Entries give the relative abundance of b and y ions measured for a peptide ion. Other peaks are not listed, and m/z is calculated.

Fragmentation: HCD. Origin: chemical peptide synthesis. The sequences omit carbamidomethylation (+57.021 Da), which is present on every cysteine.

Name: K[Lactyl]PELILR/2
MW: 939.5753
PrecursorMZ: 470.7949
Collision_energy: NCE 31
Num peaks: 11
175.119 24 y1
288.203 9 y2
298.176 13 b2
370.737 51 y6²⁺
401.287 9 y3
427.219 10 b3
514.371 19 y4
540.303 2 b4
643.414 30 y5
653.387 2 b5
740.466 100 y6

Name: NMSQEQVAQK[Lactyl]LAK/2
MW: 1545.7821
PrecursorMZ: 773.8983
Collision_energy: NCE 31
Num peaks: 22
147.113 100 y1
218.150 20 y2
246.091 12 b2
331.234 4 y3
333.123 1 b3
531.350 5 y4
590.224 1 b5
608.785 1 b10²⁺
651.357 3 y11²⁺
659.409 3 y5
665.327 3 b11²⁺
716.877 4 y12²⁺
718.282 1 b6
730.446 21 y6
829.514 6 y7
957.573 10 y8
1016.447 3 b9
1086.615 6 y9
1214.674 5 y10
1301.706 9 y11
1329.647 3 b11
1400.684 4 b12

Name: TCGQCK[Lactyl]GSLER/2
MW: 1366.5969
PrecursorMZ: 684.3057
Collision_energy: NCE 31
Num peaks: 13
175.119 68 y1
304.162 25 y2
319.107 75 b3
381.211 47 y6²⁺
417.246 16 y3
476.187 6 b8²⁺
504.278 38 y4
553.767 13 y9²⁺
561.299 100 y5
633.782 4 y10²⁺
761.415 49 y6
921.446 4 y7
1106.526 15 y9

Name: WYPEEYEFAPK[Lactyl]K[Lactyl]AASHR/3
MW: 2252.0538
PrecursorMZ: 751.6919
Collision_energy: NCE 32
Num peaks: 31
175.119 19 y1
200.109 2 y3²⁺
235.627 1 y4²⁺
271.146 6 y5²⁺
312.178 5 y2
350.150 12 b2
371.204 6 y6²⁺
399.210 9 y3
447.203 1 b3
470.247 21 y4
471.262 13 y7²⁺
519.788 58 y8²⁺
541.284 24 y5
555.307 11 y9²⁺
628.841 3 y10²⁺
693.362 3 y11²⁺
705.288 1 b5
741.400 24 y6
774.894 5 y12²⁺
839.415 5 y13²⁺
903.936 8 y14²⁺
941.516 4 y7
952.463 24 y15²⁺
997.394 1 b7
1038.569 100 y8
1109.606 30 y9
1215.499 1 b9
1256.675 12 y10
1385.717 8 y11
1548.781 6 y12
1677.823 1 y13

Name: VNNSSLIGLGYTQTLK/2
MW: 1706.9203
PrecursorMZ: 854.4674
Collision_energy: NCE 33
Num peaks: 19
147.113 29 y1
214.119 29 b2
260.197 11 y2
328.162 8 b3
361.245 19 y3
415.194 8 b4
489.303 11 y4
502.226 6 b5
590.351 21 y5
615.310 4 b6
753.414 7 y6
810.436 44 y7
923.520 15 y8
980.541 100 y9
1093.625 52 y10
1206.709 20 y11
1293.741 17 y12
1380.773 12 y13
1494.816 6 y14

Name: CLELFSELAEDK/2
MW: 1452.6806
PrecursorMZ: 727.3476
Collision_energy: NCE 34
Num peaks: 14
147.113 8 y1
262.140 31 y2
274.122 81 b2
391.182 18 y3
403.165 100 b3
462.219 39 y4
516.249 8 b4
575.304 28 y5
704.346 14 y6
791.378 64 y7
938.447 78 y8
1051.531 46 y9
1180.573 71 y10
1293.657 5 y11

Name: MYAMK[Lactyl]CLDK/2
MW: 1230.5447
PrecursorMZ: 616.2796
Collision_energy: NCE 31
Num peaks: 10
147.113 60 y1
262.140 30 y2
295.111 100 b2
349.156 1 b5²⁺
366.148 46 b3
485.713 4 b7²⁺
535.254 1 y4
550.759 12 y8²⁺
697.305 3 b5
1085.446 1 b8

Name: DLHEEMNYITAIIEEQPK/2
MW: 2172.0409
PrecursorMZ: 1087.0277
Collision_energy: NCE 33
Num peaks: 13
147.113 42 y1
229.118 13 b2
244.166 71 y2
366.177 63 b3
495.220 22 b4
501.267 17 y4
624.262 44 b5
630.309 15 y5
743.393 30 y6
869.346 24 b7
904.443 100 y15²⁺
1032.409 16 b8
1145.493 17 b9

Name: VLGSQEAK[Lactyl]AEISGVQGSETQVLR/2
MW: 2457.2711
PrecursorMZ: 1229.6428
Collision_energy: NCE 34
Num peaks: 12
175.119 37 y1
288.203 10 y2
616.378 10 y5
885.468 14 b8
889.474 44 y8
1017.532 28 y9
1173.622 45 y11
1260.654 100 y12
1373.738 36 y13
1502.781 41 y14
1573.818 56 y15
1773.934 15 y16

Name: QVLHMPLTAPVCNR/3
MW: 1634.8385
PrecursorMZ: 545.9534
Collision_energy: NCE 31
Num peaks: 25
175.119 39 y1
225.100 1 y3²⁺
228.134 7 b2
289.162 31 y2
323.160 86 y5²⁺
341.218 2 b3
353.689 7 b6²⁺
358.679 9 y6²⁺
410.231 1 b7²⁺
449.193 39 y3
478.277 12 b4
496.273 17 b9²⁺
514.271 4 y9²⁺
548.261 22 y4
594.334 3 b11²⁺
609.318 6 b5
645.314 100 y5
674.349 3 b12²⁺
706.370 12 b6
716.351 14 y6
817.398 12 y7
819.455 9 b7
920.502 4 b8
991.539 2 b9
1027.535 1 y9

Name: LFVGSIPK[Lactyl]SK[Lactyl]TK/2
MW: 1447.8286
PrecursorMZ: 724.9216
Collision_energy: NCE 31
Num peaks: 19
147.113 14 y1
248.160 3 y2
261.160 60 b2
360.228 3 b3
416.742 8 y6²⁺
417.250 7 b4
448.277 3 y3
473.284 3 y7²⁺
504.282 2 b5
535.309 11 y4
594.845 1 y10²⁺
617.366 2 b6
735.425 2 y5
832.477 100 y6
945.562 13 y7
1032.594 5 y8
1089.615 41 y9
1188.683 13 y10
1335.752 2 y11